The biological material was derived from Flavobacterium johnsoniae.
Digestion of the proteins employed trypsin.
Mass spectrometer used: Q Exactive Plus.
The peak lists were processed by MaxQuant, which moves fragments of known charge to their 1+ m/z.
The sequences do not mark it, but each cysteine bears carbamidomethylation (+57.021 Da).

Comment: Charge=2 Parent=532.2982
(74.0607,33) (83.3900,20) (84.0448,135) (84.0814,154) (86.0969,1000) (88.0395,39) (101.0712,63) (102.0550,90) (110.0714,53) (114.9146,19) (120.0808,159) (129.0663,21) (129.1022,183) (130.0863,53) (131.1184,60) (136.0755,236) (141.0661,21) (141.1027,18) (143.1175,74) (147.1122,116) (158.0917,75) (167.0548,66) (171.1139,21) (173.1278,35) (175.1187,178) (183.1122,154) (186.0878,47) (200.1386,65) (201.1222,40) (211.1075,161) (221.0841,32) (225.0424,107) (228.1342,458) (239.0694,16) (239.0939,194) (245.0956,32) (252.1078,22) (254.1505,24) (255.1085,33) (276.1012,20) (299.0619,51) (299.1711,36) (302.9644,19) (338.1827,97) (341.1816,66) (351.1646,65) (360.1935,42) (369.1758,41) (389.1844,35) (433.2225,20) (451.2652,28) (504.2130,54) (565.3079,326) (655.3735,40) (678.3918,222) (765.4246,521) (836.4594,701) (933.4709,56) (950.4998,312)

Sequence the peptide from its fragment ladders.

Since the precursor at m/z 532.2982 has charge 2+, its neutral mass is 1062.582 Da.

Here is the y series, read from the C-terminus and starting from water plus a proton (19.018):
y1 175.1187: +156.1009 = R
y2 338.1827: +163.0640 = Y
y3 451.2652: +113.0825 = L/I
y4 565.3079: +114.0427 = N
y5 678.3918: +113.0839 = L/I
y6 765.4246: +87.0328 = S
y7 836.4594: +71.0348 = A
y8 950.4998: +114.0404 = N
Subtract the last y ion from the whole peptide (MH+): 113.09 = L/I

b ions: N-terminus first, starting mass one proton (1.007):
b2 228.1342: +227.1269 = a gap that may be A + R, or L/I + N, or Q + V (this step gives no order)
b3 299.1711: +71.0369 = A

The sequence assigned to this spectrum is LNASINLYR, and its computed mass is 1062.582 Da. Caveat: nothing in these steps tells L from I.

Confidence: near certain, 99%
Peak identities: imm. L/I 86.0969, y7 836.4594, y6 765.4246, b2 228.1342, y4 565.3079, y8 950.4998, imm. Y 136.0755, y5 678.3918, y1 175.1187, b2-NH3 211.1075, SI-H2O internal 183.1122, y2 338.1827, y1-NH3 158.0917, a2 200.1386, y8-NH3 933.4709, NA internal 186.0878, b4-NH3 369.1758, SI internal 201.1222, b3 299.1711, SI-CO internal 173.1278, y3 451.2652